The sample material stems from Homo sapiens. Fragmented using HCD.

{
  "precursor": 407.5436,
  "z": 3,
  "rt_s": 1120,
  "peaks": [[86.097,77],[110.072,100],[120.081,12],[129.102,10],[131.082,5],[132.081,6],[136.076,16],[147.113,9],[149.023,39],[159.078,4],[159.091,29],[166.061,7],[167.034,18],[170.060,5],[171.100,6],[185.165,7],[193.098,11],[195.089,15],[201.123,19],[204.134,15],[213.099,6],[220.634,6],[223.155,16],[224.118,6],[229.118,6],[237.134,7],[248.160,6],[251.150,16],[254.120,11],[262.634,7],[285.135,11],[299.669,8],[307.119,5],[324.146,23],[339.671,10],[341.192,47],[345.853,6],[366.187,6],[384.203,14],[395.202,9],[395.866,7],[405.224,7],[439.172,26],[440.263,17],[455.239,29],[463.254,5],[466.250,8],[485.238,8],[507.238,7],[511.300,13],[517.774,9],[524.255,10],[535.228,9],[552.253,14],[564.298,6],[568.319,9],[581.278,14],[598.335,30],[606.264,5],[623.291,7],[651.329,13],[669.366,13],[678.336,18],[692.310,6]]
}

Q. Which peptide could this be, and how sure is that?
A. WHDIASAVHGK, firm, 99%

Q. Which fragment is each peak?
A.
| m/z | ion |
|---|---|
| 110.072 | imm(H) |
| 86.097 | imm(L/I) |
| 341.192 | y3+ |
| 598.335 | y6+ |
| 159.091 | imm(W) |
| 439.172 | b3+ |
| 324.146 | b2+ |
| 201.123 | int. DI-CO |
| 440.263 | y4+ |
| 204.134 | y2+ |
| 195.089 | int. HG |
| 552.253 | b4+ |
| 669.366 | y7+ |
| 511.300 | y5+ |
| 129.102 | y1-H2O+ |
| 395.202 | int. SAVH |
| 147.113 | y1+ |
| 517.774 | y10++ |
| 299.669 | y6++ |
| 237.134 | int. VH |
| 623.291 | b5+ |
| 692.310 | b6-H2O+ |
| 171.100 | y3++ |
| 229.118 | int. DI |
| 220.634 | y4++ |
| 131.082 | int. AS-CO |
| 159.078 | int. AS |

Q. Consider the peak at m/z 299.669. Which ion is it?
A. The signal at m/z 299.669 corresponds to y6++, namely the last 6 residues (SAVHGK), charge 2+.

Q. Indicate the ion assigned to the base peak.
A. It is imm(H) at m/z 110.072: the immonium ion of histidine.

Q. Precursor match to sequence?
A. A theoretical m/z of 407.5439 puts the error at -0.7 ppm.

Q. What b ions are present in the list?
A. b2, b3, b4 and b5.